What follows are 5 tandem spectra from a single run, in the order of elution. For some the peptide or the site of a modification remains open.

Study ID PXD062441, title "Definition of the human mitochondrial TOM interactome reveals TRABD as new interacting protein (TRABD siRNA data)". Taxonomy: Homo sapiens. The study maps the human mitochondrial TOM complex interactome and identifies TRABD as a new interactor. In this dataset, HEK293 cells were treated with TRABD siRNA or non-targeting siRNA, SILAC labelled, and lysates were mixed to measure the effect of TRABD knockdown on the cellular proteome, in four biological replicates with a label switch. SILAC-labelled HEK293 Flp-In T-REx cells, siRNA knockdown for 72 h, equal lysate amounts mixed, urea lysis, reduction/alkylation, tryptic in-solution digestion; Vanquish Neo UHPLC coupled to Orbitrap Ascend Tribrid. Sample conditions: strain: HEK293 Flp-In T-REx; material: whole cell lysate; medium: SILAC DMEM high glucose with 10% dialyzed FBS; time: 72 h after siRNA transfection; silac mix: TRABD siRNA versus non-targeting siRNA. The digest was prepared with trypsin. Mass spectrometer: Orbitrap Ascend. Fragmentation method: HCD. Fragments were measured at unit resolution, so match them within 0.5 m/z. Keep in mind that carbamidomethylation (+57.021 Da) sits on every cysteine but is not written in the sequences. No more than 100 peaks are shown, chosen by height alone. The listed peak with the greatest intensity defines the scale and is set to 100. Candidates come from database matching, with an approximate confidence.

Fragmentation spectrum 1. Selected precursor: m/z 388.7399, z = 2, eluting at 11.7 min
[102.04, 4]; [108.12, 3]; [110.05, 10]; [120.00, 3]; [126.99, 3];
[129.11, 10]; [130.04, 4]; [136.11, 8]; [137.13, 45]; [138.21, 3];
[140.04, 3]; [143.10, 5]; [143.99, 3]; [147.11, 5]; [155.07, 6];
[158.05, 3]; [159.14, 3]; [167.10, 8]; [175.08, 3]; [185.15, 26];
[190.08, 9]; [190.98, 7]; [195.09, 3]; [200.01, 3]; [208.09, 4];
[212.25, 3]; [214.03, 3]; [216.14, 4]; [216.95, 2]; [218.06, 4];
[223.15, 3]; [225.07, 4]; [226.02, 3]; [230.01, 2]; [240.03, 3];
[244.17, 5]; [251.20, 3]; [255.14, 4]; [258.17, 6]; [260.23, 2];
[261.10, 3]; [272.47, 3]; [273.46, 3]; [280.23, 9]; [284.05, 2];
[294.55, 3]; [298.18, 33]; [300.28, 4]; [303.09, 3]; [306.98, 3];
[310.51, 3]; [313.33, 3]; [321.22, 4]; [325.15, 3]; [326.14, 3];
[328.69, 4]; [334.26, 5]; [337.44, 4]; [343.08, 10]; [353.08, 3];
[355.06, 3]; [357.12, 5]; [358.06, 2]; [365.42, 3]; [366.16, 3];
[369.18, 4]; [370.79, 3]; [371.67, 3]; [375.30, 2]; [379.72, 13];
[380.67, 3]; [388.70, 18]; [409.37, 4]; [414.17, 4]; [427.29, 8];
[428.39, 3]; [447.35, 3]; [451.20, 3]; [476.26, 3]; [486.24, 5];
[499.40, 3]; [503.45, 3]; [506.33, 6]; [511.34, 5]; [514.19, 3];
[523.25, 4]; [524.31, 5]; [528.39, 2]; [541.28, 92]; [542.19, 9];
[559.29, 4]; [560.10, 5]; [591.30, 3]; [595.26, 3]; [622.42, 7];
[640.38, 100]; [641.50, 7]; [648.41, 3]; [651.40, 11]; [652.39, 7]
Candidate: K(+8)AEAALR(+10)
Confidence in the match: very high, 99%
Identified fragments: 167.10 -> y1-H2O, 185.15 -> y1, 190.08 -> b2-H2O, 208.09 -> b2, 280.23 -> y2-H2O, 298.18 -> y2, 369.18 -> y3, 379.72 -> prec-H2O^2, 640.38 -> y6, 641.50 -> y6+i

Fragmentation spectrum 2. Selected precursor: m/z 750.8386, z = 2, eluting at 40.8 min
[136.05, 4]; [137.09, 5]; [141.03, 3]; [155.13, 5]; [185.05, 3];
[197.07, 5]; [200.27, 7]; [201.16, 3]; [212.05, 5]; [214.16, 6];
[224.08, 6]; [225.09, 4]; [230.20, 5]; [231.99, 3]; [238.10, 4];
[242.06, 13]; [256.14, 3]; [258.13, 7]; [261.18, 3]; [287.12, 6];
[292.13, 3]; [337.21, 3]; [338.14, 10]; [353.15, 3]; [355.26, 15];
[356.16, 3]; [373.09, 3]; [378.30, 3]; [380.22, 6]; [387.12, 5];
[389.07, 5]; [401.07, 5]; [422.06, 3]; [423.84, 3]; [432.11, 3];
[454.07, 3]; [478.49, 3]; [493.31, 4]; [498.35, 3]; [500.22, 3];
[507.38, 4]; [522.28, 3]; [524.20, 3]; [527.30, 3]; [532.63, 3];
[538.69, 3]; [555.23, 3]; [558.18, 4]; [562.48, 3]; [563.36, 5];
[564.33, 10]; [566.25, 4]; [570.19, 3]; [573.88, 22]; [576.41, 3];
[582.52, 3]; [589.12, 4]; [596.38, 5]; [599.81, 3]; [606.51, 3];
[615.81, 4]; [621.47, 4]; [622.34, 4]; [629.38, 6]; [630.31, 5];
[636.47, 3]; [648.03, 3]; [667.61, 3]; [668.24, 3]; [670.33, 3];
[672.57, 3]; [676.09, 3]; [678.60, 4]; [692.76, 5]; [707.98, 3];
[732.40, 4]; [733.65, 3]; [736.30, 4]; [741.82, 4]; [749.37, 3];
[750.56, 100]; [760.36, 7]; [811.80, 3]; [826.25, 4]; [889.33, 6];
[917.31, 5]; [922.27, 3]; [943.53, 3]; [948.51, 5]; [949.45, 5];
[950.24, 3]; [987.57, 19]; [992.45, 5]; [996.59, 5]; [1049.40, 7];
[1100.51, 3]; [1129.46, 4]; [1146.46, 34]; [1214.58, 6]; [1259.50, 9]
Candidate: QLLPCEMACNEK(+8)
Confidence in the match: very high, 99%
Identified fragments: 137.09 -> y1-H2O, 155.13 -> y1, 214.16 -> a2, 224.08 -> b2-H2O, 242.06 -> b2, 337.21 -> b3-H2O, 338.14 -> b3-NH3, 355.26 -> b3, 356.16 -> b3+i, 380.22 -> y3-H2O, 558.18 -> y4, 573.88 -> y9^2, 629.38 -> y5, 741.82 -> prec-H2O^2, 760.36 -> y6, 889.33 -> y7, 943.53 -> b8, 1049.40 -> y8, 1129.46 -> y9-NH3, 1146.46 -> y9, 1259.50 -> y10

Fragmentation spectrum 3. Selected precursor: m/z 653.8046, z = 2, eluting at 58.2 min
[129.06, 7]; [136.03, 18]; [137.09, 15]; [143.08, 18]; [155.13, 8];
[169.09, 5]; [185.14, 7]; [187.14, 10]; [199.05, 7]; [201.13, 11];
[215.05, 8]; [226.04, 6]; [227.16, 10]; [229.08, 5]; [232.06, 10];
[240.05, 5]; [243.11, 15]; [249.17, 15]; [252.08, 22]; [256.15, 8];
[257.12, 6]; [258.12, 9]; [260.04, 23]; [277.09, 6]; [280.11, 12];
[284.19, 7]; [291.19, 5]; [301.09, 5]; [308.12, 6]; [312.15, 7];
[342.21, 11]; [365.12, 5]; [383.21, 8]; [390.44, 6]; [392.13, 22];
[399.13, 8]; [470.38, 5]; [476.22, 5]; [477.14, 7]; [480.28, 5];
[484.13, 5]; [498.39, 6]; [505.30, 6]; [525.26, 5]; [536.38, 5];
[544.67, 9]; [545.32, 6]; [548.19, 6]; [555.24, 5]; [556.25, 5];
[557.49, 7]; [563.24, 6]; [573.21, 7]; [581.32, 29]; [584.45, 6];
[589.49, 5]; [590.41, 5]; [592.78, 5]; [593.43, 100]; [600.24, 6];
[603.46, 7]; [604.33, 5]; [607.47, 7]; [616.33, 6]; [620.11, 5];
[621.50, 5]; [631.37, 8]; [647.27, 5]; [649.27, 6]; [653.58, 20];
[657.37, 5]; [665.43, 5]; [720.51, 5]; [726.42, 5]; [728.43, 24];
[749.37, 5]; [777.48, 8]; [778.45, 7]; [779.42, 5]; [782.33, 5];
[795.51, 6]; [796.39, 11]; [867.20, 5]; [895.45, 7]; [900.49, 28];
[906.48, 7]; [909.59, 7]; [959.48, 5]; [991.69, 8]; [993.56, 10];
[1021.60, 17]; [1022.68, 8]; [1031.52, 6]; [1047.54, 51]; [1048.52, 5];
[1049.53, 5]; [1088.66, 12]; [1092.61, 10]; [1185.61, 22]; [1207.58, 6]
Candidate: VCFGDFPTMPK(+8)
Confidence in the match: very high, 99%
Identified fragments: 155.13 -> y1, 232.06 -> a2, 243.11 -> b2-NH3, 252.08 -> y2, 260.04 -> b2, 291.19 -> y5^2, 383.21 -> y3, 563.24 -> y5-H2O, 581.32 -> y5, 726.42 -> b6, 728.43 -> y6, 900.49 -> y8, 906.48 -> b8-H2O, 1047.54 -> y9, 1048.52 -> y9+i, 1207.58 -> y10

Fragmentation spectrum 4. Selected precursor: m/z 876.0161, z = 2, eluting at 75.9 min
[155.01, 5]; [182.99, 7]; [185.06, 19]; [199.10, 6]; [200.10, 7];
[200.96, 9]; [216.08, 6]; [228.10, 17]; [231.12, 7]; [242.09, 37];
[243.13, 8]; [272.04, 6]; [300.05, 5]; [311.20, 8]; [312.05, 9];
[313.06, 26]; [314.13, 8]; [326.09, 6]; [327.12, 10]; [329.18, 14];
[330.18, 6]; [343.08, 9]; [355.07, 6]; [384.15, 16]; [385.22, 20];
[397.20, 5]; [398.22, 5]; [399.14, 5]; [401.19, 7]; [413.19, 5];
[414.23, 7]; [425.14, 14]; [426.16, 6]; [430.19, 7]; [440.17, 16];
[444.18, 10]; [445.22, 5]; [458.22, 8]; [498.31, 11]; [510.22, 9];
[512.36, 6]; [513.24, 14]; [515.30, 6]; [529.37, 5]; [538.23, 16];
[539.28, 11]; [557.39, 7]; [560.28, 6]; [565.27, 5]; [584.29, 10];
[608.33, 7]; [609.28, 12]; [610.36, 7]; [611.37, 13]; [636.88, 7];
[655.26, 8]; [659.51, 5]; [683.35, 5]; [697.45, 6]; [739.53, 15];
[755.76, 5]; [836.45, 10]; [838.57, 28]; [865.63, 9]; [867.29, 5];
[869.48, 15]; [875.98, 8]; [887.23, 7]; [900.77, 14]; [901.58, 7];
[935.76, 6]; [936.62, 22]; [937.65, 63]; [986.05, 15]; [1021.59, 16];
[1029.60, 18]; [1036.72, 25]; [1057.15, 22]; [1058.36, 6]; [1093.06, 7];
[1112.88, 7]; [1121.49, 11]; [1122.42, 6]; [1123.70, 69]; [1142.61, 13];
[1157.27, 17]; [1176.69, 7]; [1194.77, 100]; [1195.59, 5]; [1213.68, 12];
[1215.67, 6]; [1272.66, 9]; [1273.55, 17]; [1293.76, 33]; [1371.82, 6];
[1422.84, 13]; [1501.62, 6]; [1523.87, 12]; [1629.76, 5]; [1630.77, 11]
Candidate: LNTEVASVVVQLLSIR(+10)
Confidence in the match: very high, 99%
Identified fragments: 185.06 -> y1, 200.10 -> a2, 228.10 -> b2, 311.20 -> b3-H2O, 312.05 -> b3-NH3, 329.18 -> b3, 385.22 -> y3, 430.19 -> a4, 440.17 -> b4-H2O, 458.22 -> b4, 498.31 -> y4, 529.37 -> a5, 557.39 -> b5, 611.37 -> y5 or b6-NH3, 697.45 -> b7-H2O, 739.53 -> y6, 838.57 -> y7, 937.65 -> y8, 1036.72 -> y9, 1123.70 -> y10, 1176.69 -> y11-H2O, 1194.77 -> y11, 1195.59 -> y11+i, 1293.76 -> y12, 1422.84 -> y13, 1523.87 -> y14

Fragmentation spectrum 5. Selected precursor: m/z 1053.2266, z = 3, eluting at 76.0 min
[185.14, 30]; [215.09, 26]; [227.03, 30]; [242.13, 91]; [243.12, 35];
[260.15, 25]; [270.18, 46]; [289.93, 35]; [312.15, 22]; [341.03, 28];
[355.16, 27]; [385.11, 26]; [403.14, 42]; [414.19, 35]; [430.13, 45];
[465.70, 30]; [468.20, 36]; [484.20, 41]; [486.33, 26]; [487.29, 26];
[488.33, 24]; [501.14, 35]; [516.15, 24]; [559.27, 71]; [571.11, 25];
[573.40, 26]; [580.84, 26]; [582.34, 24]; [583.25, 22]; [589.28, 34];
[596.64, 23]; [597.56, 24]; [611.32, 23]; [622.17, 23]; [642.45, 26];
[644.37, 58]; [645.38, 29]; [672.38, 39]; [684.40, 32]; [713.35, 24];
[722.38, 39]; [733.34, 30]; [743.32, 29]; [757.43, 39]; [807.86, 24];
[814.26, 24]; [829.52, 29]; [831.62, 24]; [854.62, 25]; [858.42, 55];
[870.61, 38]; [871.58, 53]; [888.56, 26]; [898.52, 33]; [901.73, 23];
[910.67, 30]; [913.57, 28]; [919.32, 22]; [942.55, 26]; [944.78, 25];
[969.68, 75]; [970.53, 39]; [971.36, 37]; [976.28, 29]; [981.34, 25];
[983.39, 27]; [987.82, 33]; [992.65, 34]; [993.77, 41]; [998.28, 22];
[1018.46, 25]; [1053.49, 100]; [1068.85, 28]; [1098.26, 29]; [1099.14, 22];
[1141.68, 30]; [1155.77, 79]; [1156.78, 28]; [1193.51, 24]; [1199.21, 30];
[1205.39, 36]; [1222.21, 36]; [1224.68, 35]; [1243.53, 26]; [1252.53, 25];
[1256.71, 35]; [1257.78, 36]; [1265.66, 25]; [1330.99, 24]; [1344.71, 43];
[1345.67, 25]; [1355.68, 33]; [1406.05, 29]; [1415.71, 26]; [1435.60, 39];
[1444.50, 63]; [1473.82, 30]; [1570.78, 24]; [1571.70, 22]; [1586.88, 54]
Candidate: unknown